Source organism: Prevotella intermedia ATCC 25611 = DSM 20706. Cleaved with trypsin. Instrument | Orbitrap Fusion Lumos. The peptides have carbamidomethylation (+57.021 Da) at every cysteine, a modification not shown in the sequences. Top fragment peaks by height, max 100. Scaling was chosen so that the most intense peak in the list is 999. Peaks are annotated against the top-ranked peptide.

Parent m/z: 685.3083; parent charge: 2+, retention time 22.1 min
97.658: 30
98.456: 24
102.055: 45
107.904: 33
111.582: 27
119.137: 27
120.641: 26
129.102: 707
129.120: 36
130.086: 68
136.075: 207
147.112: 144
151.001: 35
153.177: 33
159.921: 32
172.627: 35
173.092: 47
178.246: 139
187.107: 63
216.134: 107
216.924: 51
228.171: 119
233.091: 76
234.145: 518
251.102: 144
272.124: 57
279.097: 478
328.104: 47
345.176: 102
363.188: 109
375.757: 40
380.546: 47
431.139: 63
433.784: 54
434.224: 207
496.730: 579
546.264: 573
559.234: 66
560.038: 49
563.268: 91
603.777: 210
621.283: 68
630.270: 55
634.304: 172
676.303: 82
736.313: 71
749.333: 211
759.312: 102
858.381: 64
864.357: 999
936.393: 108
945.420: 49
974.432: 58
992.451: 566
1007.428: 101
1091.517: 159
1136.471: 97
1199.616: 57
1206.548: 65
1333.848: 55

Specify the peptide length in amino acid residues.
12 amino acid residues.

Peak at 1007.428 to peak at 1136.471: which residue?
Observed difference: 129.043. Matching residue: glutamate (E). Residue mass: 129.043.

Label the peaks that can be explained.
147.11 = y_1 +K | 234.15 = y_2 +S | 363.19 = y_3 +E | 434.22 = y_4 +A | 563.27 = y_5 +E | 634.30 = y_6 +A | 749.33 = y_7 +D | 864.36 = y_8 +D | 992.45 = y_9 +K | 496.73 = y_9 2+ | 1091.52 = y_10 +V | 546.26 = y_10 2+ | 1206.55 = y_11 +D | 603.78 = y_11 2+ | 279.10 = b_2 +YD | 621.28 = b_5 +VKD | 736.31 = b_6 +D | 936.39 = b_8 +AE | 1007.43 = b_9 +A | 1136.47 = b_10 +E | 129.10 = y_1-H2O | 130.09 = y_1-NH3 | 216.13 = y_2-H2O | 345.18 = y_3-H2O | 251.10 = a_2 | 676.30 = prec-H2O 2+ | 228.17 = internal VK | 272.12 = internal AEA | 431.14 = internal DDAE | 102.06 = imm E | 136.08 = imm Y

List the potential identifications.
YDVKDDAEAESK, 99%